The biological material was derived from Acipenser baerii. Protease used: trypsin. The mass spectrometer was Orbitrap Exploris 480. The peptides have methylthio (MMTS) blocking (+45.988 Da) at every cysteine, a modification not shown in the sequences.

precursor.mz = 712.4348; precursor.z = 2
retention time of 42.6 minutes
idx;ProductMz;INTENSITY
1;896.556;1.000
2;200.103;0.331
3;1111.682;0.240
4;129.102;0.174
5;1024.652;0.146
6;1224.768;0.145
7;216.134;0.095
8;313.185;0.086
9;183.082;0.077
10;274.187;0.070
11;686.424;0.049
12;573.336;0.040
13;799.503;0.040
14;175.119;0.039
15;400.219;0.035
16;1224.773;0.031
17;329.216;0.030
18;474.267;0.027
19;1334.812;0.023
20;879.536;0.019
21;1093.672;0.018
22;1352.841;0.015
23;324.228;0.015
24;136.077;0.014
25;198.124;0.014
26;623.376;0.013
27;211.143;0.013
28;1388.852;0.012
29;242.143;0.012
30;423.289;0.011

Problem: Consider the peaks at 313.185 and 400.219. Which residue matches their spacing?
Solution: Gap: 87.034 | Match: serine (S) | Residue mass: 87.032

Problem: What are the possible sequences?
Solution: AQLSKPLLVAEVR (99%)

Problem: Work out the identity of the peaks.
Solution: 175.119 -> y1 +R, 274.187 -> y2 +V, 474.267 -> y4 +AE, 573.336 -> y5 +V, 686.424 -> y6 +L, 799.503 -> y7 +L, 896.556 -> y8 +P, 1024.652 -> y9 +K, 1111.682 -> y10 +S, 1224.768 -> y11 +L, 200.103 -> b2 +AQ, 313.185 -> b3 +L, 400.219 -> b4 +S, 879.536 -> y8-NH3, 1093.672 -> y10-H2O, 1334.812 -> y12-H2O, 198.124 -> int(SK-H2O), 211.143 -> int(PL), 216.134 -> int(SK), 324.228 -> int(PLL), 329.216 -> int(LSK), 623.376 -> int(PLLVAE)

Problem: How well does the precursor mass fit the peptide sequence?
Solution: m/z (calc) = 712.4352; error = -0.6 ppm.

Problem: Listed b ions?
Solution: b2, b3 and b4.

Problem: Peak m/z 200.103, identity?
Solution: The peak at m/z 200.103 is b2: the first 2 residues (AQ), charge 1+.